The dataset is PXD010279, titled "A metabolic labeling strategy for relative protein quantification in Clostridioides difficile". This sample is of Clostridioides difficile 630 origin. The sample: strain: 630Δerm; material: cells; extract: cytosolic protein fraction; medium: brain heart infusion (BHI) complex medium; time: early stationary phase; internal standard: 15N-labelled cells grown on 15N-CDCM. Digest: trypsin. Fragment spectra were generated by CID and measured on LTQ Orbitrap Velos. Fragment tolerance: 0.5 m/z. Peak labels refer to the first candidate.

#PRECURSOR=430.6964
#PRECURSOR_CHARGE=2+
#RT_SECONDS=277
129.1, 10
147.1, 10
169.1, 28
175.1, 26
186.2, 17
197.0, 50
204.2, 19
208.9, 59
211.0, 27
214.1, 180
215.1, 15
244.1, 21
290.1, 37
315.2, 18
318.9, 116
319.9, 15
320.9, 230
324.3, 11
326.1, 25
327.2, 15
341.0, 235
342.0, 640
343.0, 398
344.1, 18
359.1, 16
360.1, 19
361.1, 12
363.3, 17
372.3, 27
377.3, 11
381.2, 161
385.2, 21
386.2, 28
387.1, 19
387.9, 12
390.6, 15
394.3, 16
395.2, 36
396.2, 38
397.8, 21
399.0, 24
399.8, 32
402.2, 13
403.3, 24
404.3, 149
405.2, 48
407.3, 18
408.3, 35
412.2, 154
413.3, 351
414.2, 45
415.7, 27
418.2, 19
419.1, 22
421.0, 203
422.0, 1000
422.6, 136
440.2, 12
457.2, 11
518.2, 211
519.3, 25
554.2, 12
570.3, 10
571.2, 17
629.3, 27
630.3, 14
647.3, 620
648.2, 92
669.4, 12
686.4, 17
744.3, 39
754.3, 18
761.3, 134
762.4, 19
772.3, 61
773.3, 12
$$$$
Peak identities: y1 = 175.1, b2-NH3 = 197.0, b2 = 214.1, y2 = 290.1, b3-NH3 = 326.1, y6^2 = 381.2, y3-H2O = 386.2, y3 = 404.3, y3 M+1 = 405.2, precursor-H2O^2 = 422.0, precursor-NH3^2 = 422.6, y4 = 518.2, y4 M+1 = 519.3, y5-H2O = 629.3, y5-H2O M+1 = 630.3, y5 = 647.3, y5 M+1 = 648.2, y6-NH3 = 744.3, y6 = 761.3, y6 M+1 = 762.4
Top hit: VNENNDR, probability 99%
Molecular formula: C32H53N13O15 | Mass error: -0.2 ppm | Share of listed intensity explained: 48% | Bond coverage: 6 of 6 | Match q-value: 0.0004 | Protein: Alpha-amylase (CD630_08860, Q18A77) | Residues: 554-560 | Organism: Clostridioides difficile | Neutral mass: 859.378 Da | Stretches of unproven order: none